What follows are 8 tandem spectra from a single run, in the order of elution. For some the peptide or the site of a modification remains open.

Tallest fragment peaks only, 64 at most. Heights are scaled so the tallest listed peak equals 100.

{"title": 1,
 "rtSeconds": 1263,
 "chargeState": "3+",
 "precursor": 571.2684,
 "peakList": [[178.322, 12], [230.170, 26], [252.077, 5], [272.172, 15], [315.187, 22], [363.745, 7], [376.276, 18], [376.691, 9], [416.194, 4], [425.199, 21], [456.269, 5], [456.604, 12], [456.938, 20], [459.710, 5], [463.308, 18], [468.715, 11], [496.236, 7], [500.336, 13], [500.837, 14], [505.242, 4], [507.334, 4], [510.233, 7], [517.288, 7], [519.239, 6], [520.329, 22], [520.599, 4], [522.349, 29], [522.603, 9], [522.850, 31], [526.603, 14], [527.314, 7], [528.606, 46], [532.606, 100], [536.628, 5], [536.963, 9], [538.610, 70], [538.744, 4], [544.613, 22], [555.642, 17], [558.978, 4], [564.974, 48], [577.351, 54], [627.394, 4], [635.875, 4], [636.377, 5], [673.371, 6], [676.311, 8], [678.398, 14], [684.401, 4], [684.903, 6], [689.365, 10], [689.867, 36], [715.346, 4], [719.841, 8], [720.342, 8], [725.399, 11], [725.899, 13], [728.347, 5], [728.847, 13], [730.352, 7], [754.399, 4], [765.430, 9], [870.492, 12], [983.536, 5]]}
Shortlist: {"(tmt)-RASC(mmts)SS(ph)STGGSK(tmt)": 0.70, "(tmt)-RASC(mmts)S(ph)SSTGGSK(tmt)": 0.30}
The fragments leave the site open.
Fragment assignments under the best match: {"376.276": "y1", "463.308": "y2", "520.329": "y3", "577.351": "y4", "678.398": "y5", "765.430": "y6", "510.233": "y8^2+", "527.314": "b3-NH3", "676.311": "b4-NH3", "425.199": "b6-H3PO4^2+", "468.715": "b7-H3PO4^2+", "519.239": "b8-H3PO4^2+", "538.610": "precursor-H3PO4^3+", "230.170": "intact tag"}

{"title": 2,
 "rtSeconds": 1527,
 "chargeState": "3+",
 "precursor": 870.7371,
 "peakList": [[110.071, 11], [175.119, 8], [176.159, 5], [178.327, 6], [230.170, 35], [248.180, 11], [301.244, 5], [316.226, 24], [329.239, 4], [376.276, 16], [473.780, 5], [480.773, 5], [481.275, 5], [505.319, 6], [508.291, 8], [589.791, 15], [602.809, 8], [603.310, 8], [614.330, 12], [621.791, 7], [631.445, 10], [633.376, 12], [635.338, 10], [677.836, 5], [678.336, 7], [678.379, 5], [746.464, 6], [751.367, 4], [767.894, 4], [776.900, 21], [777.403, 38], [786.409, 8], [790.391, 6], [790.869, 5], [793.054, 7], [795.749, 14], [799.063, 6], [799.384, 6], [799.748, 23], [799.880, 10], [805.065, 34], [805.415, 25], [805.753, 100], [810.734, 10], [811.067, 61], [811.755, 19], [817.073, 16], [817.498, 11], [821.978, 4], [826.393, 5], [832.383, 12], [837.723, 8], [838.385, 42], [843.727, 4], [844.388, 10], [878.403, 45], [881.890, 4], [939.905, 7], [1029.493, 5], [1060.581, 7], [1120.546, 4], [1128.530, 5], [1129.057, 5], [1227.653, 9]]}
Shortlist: {"(tmt)-S(ph)RSSS(ph)RAEANDQDAIQEK(tmt)": 0.30, "(tmt)-S(ph)RSS(ph)SRAEANDQDAIQEK(tmt)": 0.15, "(tmt)-S(ph)RS(ph)SSRAEANDQDAIQEK(tmt)": 0.15, "(tmt)-SRS(ph)SS(ph)RAEANDQDAIQEK(tmt)": 0.10, "none of these": 0.30}
The fragments leave the site open.
Fragment assignments under the best match: {"376.276": "y1", "505.319": "y2", "633.376": "y3", "746.464": "y4", "817.498": "y5", "1060.581": "y7", "230.170": "intact tag"}

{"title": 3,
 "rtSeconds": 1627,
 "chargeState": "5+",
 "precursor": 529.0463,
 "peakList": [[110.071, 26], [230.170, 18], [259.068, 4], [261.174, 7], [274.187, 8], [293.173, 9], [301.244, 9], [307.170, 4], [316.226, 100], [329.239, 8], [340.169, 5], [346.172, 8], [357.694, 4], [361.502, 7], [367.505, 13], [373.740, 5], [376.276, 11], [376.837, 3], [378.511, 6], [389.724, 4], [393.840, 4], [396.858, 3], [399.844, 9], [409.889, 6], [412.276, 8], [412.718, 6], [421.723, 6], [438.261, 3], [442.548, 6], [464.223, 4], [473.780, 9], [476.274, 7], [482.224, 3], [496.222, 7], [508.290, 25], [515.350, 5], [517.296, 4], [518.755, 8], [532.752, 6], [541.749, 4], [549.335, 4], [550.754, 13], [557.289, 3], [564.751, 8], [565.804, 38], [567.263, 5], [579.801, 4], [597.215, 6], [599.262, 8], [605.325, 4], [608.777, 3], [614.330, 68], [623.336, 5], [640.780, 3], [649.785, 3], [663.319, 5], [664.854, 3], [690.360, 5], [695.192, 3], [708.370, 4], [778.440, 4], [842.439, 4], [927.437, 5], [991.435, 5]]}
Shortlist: {"(tmt)-VM(ox)HTQC(mmts)HSTPDS(ph)AEDVRK(tmt)": 0.45, "(tmt)-VM(ox)HTQC(mmts)HST(ph)PDSAEDVRK(tmt)": 0.40, "(tmt)-VM(ox)HTQC(mmts)HS(ph)TPDSAEDVRK(tmt)": 0.10}
The fragments leave the site open.
Fragment assignments under the best match: {"376.276": "y1", "316.226": "y3^2+", "373.740": "y4^2+", "438.261": "y5^2+", "473.780": "y6^2+", "663.319": "y9^2+", "442.548": "y9^3+", "329.239": "b1", "476.274": "b2", "307.170": "b3^2+", "357.694": "b4^2+", "842.439": "b5", "421.723": "b5^2+", "991.435": "b6", "496.222": "b6^2+", "564.751": "b7^2+", "376.837": "b7^3+", "515.350": "y2-NH3", "508.290": "y7-H3PO4^2+", "565.804": "y8-H3PO4^2+", "614.330": "y9-H3PO4^2+", "664.854": "y10-H3PO4^2+", "708.370": "y11-H3PO4^2+", "412.276": "b2-CH4SO", "549.335": "b3-CH4SO", "778.440": "b5-CH4SO", "412.718": "b5-H2O^2+", "927.437": "b6-CH4SO", "599.262": "b8-H2O^2+", "649.785": "b9-H2O^2+", "301.244": "a1", "695.192": "int PDS(ph)AED", "110.071": "imm H", "230.170": "intact tag"}

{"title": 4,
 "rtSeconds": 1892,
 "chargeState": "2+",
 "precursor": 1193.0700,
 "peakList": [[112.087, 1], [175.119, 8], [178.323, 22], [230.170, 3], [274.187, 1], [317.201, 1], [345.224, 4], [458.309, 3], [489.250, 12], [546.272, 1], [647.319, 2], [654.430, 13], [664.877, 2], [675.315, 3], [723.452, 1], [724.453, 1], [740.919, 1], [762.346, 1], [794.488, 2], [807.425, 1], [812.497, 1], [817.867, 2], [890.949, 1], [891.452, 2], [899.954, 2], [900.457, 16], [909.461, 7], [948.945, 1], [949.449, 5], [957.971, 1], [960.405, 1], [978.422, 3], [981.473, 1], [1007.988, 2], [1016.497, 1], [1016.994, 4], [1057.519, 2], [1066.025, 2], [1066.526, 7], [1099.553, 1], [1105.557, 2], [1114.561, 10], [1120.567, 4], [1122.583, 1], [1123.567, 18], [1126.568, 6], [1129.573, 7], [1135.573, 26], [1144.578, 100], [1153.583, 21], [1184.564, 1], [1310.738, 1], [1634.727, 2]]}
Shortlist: {"(tmt)-SGDGESSEGGSSARAS(ph)PVLAVR": 0.85, "(tmt)-SGDGESSEGGS(ph)SARASPVLAVR": 0.05, "(tmt)-SGDGESSEGGSS(ph)ARASPVLAVR": 0.05}
The fragments leave the site open.
Mods: a TMT 6/10/11-plex tag on the N-terminus and phosphorylation on S16
Formula: C90[13C]4H159N29[15N]O40P
Bond coverage: 11 of 21
Fragment assignments under the best match: {"175.119": "y1", "274.187": "y2", "345.224": "y3", "458.309": "y4", "654.430": "y6", "948.945": "y19^2+", "317.201": "b1", "489.250": "b3", "546.272": "b4", "675.315": "b5", "762.346": "b6", "978.422": "b8", "723.452": "y7-H3PO4", "794.488": "y8-H3PO4", "899.954": "y19-H3PO4^2+", "960.405": "b8-H2O", "647.319": "a5", "112.087": "imm R-NH3", "230.170": "intact tag"}

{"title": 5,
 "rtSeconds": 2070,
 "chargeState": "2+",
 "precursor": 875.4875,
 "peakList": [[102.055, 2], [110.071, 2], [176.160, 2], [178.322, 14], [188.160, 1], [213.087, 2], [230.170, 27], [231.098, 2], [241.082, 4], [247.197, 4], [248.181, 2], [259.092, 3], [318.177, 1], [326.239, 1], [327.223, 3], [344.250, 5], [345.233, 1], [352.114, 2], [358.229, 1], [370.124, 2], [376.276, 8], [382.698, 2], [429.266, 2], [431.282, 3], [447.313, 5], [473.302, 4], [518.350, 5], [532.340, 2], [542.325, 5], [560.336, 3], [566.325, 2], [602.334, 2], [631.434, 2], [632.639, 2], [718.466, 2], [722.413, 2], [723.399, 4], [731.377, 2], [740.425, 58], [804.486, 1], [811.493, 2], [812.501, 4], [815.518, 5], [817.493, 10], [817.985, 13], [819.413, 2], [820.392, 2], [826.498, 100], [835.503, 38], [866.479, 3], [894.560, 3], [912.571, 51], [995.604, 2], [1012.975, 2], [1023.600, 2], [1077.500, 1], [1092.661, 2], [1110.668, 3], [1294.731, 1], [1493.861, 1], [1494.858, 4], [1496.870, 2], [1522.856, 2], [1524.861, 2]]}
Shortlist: {"(tmt)-SRSPT(ph)PPSIAAK(tmt)": 0.70, "(tmt)-SRS(ph)PTPPSIAAK(tmt)": 0.25}
The fragments leave the site open.
Fragment assignments under the best match: {"376.276": "y1", "447.313": "y2", "518.350": "y3", "631.434": "y4", "718.466": "y5", "815.518": "y6", "912.571": "y7", "473.302": "b2", "560.336": "b3", "894.560": "y7-H2O", "995.604": "y8-H3PO4", "1092.661": "y9-H3PO4", "542.325": "b3-H2O", "740.425": "b5-H3PO4", "820.392": "b5-H2O", "532.340": "a3", "826.498": "precursor-H3PO4^2+", "866.479": "precursor-H2O^2+", "230.170": "intact tag"}

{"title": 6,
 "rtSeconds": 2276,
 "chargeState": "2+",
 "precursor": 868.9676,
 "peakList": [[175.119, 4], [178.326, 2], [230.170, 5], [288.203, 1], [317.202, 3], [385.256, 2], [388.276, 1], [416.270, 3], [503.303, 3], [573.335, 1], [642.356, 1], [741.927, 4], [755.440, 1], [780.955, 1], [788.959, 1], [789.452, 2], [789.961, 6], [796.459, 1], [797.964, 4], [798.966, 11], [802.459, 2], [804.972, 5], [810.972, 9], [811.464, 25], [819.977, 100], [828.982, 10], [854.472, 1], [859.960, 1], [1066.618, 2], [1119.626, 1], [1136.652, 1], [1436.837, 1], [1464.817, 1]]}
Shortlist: {"(tmt)-SVSPAGRIS(ph)TSPIR": 0.90, "(tmt)-SVSPAGRISTS(ph)PIR": 0.05}
The fragments leave the site open.
Mods: a TMT 6/10/11-plex tag on the N-terminus and phosphorylation on S9
Formula: C68[13C]4H127N21[15N]O25P
Bond coverage: 7 of 13
Fragment assignments under the best match: {"175.119": "y1", "288.203": "y2", "385.256": "y3", "573.335": "y5", "317.202": "b1", "416.270": "b2", "503.303": "b3", "642.356": "y6-H3PO4", "755.440": "y7-H3PO4", "1136.652": "y11-H3PO4", "1066.618": "b9-H3PO4", "388.276": "a2", "819.977": "precursor-H3PO4^2+", "859.960": "precursor-H2O^2+", "230.170": "intact tag"}

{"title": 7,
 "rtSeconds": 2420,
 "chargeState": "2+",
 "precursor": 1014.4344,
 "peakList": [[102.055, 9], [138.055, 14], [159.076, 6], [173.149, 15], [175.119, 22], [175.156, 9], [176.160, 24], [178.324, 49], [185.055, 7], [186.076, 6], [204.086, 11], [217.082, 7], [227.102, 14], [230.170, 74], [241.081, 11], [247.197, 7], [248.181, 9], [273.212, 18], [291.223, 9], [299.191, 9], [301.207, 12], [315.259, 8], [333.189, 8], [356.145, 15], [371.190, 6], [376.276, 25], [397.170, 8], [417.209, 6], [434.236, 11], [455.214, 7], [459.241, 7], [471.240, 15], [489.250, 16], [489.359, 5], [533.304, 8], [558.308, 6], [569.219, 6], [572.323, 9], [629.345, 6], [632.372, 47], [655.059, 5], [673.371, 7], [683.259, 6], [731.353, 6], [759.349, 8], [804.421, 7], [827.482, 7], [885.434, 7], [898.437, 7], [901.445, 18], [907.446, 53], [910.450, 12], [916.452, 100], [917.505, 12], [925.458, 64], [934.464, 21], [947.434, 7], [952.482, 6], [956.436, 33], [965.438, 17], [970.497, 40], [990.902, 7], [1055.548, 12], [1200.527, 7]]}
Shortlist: {"(tmt)-S(ph)GDNSSSS(ph)LGDVVTGTR": 0.45, "(tmt)-S(ph)GDNSSS(ph)SLGDVVTGTR": 0.40, "(tmt)-S(ph)GDNS(ph)SSSLGDVVTGTR": 0.05}
The fragments leave the site open.
Fragment assignments under the best match: {"175.119": "y1", "333.189": "y3", "434.236": "y4", "533.304": "y5", "632.372": "y6", "804.421": "y8", "917.505": "y9", "397.170": "b1", "569.219": "b3", "683.259": "b4", "417.209": "y4-NH3", "471.240": "b3-H3PO4", "759.349": "b6-H3PO4", "965.438": "precursor-H3PO4^2+", "230.170": "intact tag"}

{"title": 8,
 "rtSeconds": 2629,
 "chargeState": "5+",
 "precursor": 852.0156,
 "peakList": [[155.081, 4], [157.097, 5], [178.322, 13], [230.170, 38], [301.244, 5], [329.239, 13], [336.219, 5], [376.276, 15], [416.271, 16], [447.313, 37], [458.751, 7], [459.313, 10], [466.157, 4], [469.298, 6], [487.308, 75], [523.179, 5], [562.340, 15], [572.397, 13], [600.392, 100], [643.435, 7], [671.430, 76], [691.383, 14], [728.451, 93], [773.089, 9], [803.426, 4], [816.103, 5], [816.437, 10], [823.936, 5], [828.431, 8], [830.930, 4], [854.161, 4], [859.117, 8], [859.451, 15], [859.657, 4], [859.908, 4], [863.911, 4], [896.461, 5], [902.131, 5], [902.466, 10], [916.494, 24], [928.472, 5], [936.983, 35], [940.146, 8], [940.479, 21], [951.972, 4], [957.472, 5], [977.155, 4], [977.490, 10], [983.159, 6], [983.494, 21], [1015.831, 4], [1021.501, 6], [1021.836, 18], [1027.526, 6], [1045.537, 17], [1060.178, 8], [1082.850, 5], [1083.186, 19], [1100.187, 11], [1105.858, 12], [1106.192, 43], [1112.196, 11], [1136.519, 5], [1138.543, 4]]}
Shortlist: {"(tmt)-VSALAGPS(ph)SDDENEEESK(tmt)PEK(tmt)EDEPQEDAK(tmt)": 0.40, "(tmt)-VSALAGPSS(ph)DDENEEESK(tmt)PEK(tmt)EDEPQEDAK(tmt)": 0.40, "(tmt)-VSALAGPSSDDENEEES(ph)K(tmt)PEK(tmt)EDEPQEDAK(tmt)": 0.20}
The fragments leave the site open.
Fragment assignments under the best match: {"376.276": "y1", "447.313": "y2", "562.340": "y3", "691.383": "y4", "916.494": "y6", "458.751": "y6^2+", "1045.537": "y7", "823.936": "y10^2+", "936.983": "y12^2+", "773.089": "y14^3+", "816.103": "y15^3+", "859.117": "y16^3+", "902.131": "y17^3+", "940.146": "y18^3+", "983.159": "y19^3+", "1021.501": "y20^3+", "329.239": "b1", "416.271": "b2", "487.308": "b3", "600.392": "b4", "671.430": "b5", "728.451": "b6", "1027.526": "y7-H2O", "928.472": "y12-NH3^2+", "469.298": "b3-H2O", "301.244": "a1", "459.313": "a3", "572.397": "a4", "643.435": "a5", "155.081": "int GP", "828.431": "int PEK(tmt)ED", "957.472": "int PEK(tmt)EDE", "230.170": "intact tag", "816.437": "y15^3+ isotope", "859.451": "y16^3+ isotope", "902.466": "y17^3+ isotope", "940.479": "y18^3+ isotope", "983.494": "y19^3+ isotope", "1021.836": "y20^3+ isotope"}

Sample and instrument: Source species: Mus musculus. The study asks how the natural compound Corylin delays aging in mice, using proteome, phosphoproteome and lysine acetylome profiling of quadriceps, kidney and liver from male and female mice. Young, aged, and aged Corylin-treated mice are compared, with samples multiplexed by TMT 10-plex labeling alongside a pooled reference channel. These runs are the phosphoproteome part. Recorded for this sample: strain: C57BL/6J; material: quadriceps muscle; extract: TiO2 phosphopeptide enrichment (acetyl-lysine flow-through); sex: male; mixed groups: young, aged, aged + Corylin, pooled reference. Protease used: trypsin. MS/MS acquired on Orbitrap Fusion Lumos.